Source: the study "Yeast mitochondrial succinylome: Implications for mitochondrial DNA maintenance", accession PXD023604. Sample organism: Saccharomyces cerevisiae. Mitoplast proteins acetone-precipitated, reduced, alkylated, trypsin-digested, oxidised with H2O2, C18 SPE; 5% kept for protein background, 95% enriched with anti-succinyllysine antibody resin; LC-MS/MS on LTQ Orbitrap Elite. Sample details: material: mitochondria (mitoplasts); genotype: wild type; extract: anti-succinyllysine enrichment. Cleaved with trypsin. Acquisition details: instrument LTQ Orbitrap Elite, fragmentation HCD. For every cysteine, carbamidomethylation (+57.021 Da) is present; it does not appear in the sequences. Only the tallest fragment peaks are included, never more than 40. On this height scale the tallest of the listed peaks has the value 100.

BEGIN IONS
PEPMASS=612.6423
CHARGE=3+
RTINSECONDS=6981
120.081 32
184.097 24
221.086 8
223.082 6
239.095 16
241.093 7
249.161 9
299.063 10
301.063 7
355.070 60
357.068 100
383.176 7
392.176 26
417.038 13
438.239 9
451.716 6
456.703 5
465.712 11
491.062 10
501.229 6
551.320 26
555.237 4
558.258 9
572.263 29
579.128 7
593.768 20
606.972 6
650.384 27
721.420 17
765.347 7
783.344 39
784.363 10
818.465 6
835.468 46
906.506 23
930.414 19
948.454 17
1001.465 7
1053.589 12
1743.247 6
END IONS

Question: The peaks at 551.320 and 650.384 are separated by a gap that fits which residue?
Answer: The gap comes to 99.064. The residue that fits is valine (V), residue mass 99.068.

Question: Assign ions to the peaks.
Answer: y8 835.468, b7 783.344, imm. F 120.081, y6 650.384, b7²⁺ 392.176, y5 551.320, y9 906.506, b11²⁺ 593.768, b8 930.414, y7 721.420, y10 1053.589, b8²⁺ 465.712, y4 438.239, b10²⁺ 558.258, b7-H2O²⁺ 383.176, b9 1001.465, b7-H2O 765.347, b9²⁺ 501.229, precursor-NH3³⁺ 606.972, b8-H2O²⁺ 456.703, b6 555.237

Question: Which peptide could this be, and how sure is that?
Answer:
1. M[+15.9949]AHAGAK[+100.0160]FANAVLSGFK [0.90]

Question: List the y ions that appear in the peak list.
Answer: y4, y5, y6, y7, y8, y9 and y10.

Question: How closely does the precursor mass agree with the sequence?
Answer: Computed m/z 612.6418, giving +0.8 ppm error.

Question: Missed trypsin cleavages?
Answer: Missed cleavages: none.

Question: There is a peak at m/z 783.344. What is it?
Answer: Peak at m/z 783.344, assigned b7: the first 7 residues (MAHAGAK), charge 1+.